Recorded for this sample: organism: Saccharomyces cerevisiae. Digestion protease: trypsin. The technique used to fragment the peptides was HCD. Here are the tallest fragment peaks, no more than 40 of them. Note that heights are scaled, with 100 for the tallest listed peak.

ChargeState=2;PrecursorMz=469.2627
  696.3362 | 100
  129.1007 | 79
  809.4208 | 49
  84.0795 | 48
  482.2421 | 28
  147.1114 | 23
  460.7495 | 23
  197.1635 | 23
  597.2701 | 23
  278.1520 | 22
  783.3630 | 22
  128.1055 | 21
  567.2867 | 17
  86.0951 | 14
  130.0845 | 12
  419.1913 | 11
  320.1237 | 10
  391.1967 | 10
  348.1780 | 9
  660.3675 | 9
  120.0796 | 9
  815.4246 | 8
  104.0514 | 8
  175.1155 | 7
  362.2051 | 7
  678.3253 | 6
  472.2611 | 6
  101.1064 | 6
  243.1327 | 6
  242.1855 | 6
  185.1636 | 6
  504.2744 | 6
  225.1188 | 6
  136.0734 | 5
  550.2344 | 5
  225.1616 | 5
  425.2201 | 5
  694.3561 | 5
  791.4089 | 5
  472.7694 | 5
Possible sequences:
#1 KIVDGFMK: near certain, 99%
Calculated monoisotopic mass: 936.5103 Da
Bonds covered: 7 of 7
Precursor neutral mass: 936.511 Da
Residues whose order the peaks leave open: none
Fragment assignments: y1 at 147.1114, y2 at 278.1520, y3 at 425.2201, y4 at 482.2421, y5 at 597.2701, y6 at 696.3362, y7 at 809.4208, b2 at 242.1855, b6 at 660.3675, b7 at 791.4089, y1-H2O at 129.1007, y1-NH3 at 130.0845, y6-H2O at 678.3253, b2-NH3 at 225.1616, a1 at 101.1064, parent-NH3^2+ at 460.7495, int. DGF at 320.1237, int. VDGF at 419.1913, immonium K-NH3 at 84.0795, immonium L/I at 86.0951, immonium M at 104.0514, immonium F at 120.0796